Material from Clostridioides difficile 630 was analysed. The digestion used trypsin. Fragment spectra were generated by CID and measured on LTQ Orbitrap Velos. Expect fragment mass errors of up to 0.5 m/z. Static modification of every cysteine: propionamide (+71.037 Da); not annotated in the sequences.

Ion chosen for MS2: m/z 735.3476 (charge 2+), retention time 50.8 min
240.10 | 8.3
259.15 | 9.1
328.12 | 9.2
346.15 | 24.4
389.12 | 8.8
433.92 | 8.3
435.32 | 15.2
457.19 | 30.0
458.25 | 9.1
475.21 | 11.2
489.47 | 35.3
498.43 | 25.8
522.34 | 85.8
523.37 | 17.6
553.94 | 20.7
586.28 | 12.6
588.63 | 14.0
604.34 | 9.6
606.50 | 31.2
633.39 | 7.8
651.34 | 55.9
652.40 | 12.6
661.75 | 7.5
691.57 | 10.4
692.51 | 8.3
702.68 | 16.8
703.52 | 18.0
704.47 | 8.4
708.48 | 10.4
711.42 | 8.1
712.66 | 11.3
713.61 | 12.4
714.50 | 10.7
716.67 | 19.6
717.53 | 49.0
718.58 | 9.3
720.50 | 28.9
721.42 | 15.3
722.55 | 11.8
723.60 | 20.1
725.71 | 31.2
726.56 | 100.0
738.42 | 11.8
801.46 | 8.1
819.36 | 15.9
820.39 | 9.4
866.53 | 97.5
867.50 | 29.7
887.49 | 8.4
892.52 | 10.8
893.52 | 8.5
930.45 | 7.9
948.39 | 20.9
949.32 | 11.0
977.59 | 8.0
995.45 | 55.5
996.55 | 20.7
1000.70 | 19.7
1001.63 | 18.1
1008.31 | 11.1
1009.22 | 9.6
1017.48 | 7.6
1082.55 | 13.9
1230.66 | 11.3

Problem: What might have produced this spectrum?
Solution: [Gln->pyro-Glu]-QFSEEKSESFIR
Assignment confidence: secure

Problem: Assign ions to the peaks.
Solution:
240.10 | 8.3 [?]
259.15 | 9.1 [b_2]
328.12 | 9.2 [b_3-H2O]
346.15 | 24.4 [b_3]
389.12 | 8.8 [?]
433.92 | 8.3 [y_7^2+]
435.32 | 15.2 [y_3]
457.19 | 30.0 [b_4-H2O]
458.25 | 9.1 [?]
475.21 | 11.2 [b_4]
489.47 | 35.3 [y_8-H2O^2+]
498.43 | 25.8 [y_8^2+]
522.34 | 85.8 [y_4]
523.37 | 17.6 [y_4 13C]
553.94 | 20.7 [?]
586.28 | 12.6 [b_5-H2O]
588.63 | 14.0 [?]
604.34 | 9.6 [b_5]
606.50 | 31.2 [y_10^2+]
633.39 | 7.8 [y_5-H2O]
651.34 | 55.9 [y_5]
652.40 | 12.6 [y_5 13C]
661.75 | 7.5 [?]
691.57 | 10.4 [?]
692.51 | 8.3 [?]
702.68 | 16.8 [?]
703.52 | 18.0 [?]
704.47 | 8.4 [?]
708.48 | 10.4 [?]
711.42 | 8.1 [?]
712.66 | 11.3 [?]
713.61 | 12.4 [?]
714.50 | 10.7 [?]
716.67 | 19.6 [?]
717.53 | 49.0 [?]
718.58 | 9.3 [?]
720.50 | 28.9 [?]
721.42 | 15.3 [?]
722.55 | 11.8 [?]
723.60 | 20.1 [?]
725.71 | 31.2 [?]
726.56 | 100.0 [precursor-H2O^2+]
738.42 | 11.8 [y_6]
801.46 | 8.1 [?]
819.36 | 15.9 [b_7]
820.39 | 9.4 [b_7 13C]
866.53 | 97.5 [y_7]
867.50 | 29.7 [y_7 13C]
887.49 | 8.4 [?]
892.52 | 10.8 [?]
893.52 | 8.5 [?]
930.45 | 7.9 [b_8-H2O]
948.39 | 20.9 [b_8]
949.32 | 11.0 [b_8 13C]
977.59 | 8.0 [?]
995.45 | 55.5 [y_8]
996.55 | 20.7 [y_8 13C]
1000.70 | 19.7 [?]
1001.63 | 18.1 [?]
1008.31 | 11.1 [?]
1009.22 | 9.6 [?]
1017.48 | 7.6 [b_9-H2O]
1082.55 | 13.9 [?]
1230.66 | 11.3 [?]

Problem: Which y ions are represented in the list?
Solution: y3, y4, y5, y6, y7, y8 and y10.

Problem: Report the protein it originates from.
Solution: ABC-type transport system, ATP-binding protein (CD630_20680, Q188D7), residues 408 to 419.